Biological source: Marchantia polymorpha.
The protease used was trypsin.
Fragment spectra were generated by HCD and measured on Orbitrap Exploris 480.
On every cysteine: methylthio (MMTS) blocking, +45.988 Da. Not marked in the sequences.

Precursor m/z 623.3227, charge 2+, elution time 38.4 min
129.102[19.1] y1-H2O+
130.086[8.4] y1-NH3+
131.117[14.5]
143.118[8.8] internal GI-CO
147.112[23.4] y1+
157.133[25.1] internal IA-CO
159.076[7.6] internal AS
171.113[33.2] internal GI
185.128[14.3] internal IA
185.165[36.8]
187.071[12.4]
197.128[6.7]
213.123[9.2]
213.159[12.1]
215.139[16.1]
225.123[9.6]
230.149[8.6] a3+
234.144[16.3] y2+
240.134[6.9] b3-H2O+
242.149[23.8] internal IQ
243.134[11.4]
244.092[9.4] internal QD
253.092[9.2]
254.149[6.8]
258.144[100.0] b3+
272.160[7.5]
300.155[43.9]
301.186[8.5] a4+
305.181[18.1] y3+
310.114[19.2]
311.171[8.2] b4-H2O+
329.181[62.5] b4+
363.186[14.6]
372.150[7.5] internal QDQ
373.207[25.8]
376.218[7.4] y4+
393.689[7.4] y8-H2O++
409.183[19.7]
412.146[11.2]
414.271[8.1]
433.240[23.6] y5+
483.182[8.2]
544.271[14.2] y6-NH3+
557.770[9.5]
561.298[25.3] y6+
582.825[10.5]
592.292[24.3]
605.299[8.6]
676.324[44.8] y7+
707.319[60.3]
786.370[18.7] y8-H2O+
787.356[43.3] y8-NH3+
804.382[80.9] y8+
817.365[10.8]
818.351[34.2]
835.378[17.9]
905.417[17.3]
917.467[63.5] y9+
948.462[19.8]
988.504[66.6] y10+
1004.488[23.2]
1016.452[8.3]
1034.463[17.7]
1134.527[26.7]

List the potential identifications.
SGIAIQDQGAASK
Est. probability: 99%

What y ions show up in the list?
y1, y2, y3, y4, y5, y6, y7, y8, y9 and y10.